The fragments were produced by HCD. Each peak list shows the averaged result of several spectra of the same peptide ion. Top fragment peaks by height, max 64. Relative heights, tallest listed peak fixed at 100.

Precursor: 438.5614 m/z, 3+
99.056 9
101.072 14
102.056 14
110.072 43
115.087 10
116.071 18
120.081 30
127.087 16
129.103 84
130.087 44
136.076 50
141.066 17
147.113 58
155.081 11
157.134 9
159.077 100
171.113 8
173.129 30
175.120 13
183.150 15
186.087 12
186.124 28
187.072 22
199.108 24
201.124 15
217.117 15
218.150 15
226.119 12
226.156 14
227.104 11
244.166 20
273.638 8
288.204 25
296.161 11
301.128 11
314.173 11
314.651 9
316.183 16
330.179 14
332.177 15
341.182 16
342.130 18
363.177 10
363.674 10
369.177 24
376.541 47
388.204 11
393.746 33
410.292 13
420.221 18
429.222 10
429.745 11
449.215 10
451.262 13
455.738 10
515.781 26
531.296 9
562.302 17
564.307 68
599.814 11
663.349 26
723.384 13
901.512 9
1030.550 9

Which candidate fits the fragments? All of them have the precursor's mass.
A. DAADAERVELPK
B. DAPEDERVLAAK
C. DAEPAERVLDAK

DAPEDERVLAAK, candidate B. b and y ion matches: 5 for A, 9 for B and 7 for C.

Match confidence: 99%
Fragment ions:
- 102.056: imm E
- 129.103: y1-H2O
- 130.087: y1-NH3
- 147.113: y1
- 159.077: a2
- 187.072: b2
- 201.124: y2-NH3
- 218.150: y2
- 342.130: int(PED)
- 376.541: y10³⁺
- 393.746: y7²⁺
- 451.262: y8²⁺
- 515.781: y9²⁺
- 564.307: y10²⁺
- 901.512: y8
- 1030.550: y9